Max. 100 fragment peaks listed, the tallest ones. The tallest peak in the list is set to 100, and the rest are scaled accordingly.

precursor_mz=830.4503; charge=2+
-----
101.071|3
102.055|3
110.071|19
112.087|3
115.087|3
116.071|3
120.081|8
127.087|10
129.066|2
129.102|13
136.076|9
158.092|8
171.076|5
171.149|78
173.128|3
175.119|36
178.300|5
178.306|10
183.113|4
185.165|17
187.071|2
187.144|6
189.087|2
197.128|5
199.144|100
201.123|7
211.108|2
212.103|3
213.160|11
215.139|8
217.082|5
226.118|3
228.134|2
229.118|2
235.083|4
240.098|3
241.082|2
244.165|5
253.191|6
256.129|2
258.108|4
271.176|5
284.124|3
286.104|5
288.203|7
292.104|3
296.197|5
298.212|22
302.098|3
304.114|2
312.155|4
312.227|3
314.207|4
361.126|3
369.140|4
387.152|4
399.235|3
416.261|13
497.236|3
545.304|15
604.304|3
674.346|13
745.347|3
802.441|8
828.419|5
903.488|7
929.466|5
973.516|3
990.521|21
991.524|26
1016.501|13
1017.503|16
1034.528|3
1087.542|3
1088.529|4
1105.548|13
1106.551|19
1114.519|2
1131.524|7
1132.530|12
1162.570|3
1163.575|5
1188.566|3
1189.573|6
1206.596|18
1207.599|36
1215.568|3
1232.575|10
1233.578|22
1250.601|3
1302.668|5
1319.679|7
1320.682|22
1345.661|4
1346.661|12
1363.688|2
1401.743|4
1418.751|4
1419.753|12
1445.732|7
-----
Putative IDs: unassigned

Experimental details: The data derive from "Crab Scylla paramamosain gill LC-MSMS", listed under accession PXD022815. The origin of the sample is Scylla paramamosain. The enzyme used for digestion was trypsin. The spectra come from Orbitrap Fusion Lumos, and fragmentation was by HCD.